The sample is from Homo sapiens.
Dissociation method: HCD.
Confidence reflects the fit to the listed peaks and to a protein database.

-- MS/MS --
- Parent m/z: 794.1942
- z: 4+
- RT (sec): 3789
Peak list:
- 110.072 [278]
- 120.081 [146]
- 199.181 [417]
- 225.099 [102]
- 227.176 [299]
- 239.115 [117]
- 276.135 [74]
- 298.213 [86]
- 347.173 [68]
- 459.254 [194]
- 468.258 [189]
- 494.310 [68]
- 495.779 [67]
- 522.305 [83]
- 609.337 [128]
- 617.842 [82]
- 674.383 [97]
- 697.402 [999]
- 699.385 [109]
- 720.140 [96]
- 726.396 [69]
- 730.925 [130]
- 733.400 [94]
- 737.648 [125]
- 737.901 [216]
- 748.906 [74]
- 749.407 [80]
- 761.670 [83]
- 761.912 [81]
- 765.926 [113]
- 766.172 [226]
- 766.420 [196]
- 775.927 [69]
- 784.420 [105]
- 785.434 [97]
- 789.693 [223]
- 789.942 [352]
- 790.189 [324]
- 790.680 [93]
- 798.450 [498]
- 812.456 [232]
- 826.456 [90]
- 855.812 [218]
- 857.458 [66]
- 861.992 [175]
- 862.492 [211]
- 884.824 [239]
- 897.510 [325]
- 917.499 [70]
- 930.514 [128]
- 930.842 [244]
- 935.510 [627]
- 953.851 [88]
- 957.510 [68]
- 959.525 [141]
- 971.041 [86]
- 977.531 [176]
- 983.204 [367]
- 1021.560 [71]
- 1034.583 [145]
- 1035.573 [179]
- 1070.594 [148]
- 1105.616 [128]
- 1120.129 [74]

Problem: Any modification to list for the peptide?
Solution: Negative.

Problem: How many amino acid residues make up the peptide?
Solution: Residues: 28.

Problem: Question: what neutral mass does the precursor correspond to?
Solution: It is 3172.748 Da, since (m/z − 1.00728) × 4 gives that value.

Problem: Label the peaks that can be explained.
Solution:
mz,ion
697.402,y6
935.510,y8
798.450,y7
199.181,a2
983.204,y26^3+
789.942,p-17^4+
897.510,b16^2+
790.189,p-17^4+ isotope
227.176,b2
110.072,immonium H
930.842,y24^3+ isotope
884.824,y23^3+
812.456,b14^2+
766.172,y27^4+ isotope
789.693,p-18^4+
855.812,y22^3+
737.901,y26^4+ isotope
862.492,b15^2+ isotope
766.420,y27^4+ 2nd isotope
459.254,y8-18^2+
468.258,y8^2+
1035.573,y18-17^2+
861.992,b15^2+
1070.594,b19^2+
120.081,immonium F
1034.583,y9
959.525,y25^3+
730.925,b13^2+
930.514,y24^3+
609.337,b6
1105.616,y10
737.648,y26^4+
239.115,int HT
765.926,y27^4+
225.099,int SH
674.383,b12^2+
826.456,b22^3+
298.213,b3
971.041,b17^2+
522.305,b5
1120.129,b20^2+
276.135,int FQ
917.499,y8-18
775.927,y14^2+
726.396,y13^2+
347.173,int AFQ
494.310,a5
495.779,b9^2+
857.458,y15^2+

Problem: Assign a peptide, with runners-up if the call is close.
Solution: ILASHSPQRPLFLYVAFQAVHTPLQSPR, very high